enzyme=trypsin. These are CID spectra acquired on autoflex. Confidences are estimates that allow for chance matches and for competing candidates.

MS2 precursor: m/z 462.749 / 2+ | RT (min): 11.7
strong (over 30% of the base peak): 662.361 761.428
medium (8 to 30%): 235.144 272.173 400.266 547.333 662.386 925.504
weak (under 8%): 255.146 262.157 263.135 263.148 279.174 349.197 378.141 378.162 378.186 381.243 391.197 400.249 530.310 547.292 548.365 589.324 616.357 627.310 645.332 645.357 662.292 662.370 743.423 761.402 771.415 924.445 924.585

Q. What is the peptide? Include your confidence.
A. YVDFKPR
Est. probability: 99%

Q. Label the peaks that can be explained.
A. 235.144 = a(2), 255.146 = y(2)-NH3, 263.135 = b(2), 272.173 = y(2), 378.162 = b(3), 391.197 = DFK internal, 400.266 = y(3), 530.310 = y(4)-NH3, 547.333 = y(4), 645.332 = y(5)-NH3, 662.361 = y(5), 743.423 = y(6)-H2O, 761.428 = y(6)

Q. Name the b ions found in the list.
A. b2 and b3.

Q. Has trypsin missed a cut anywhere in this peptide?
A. None present.

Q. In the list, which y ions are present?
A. y2, y3, y4, y5 and y6.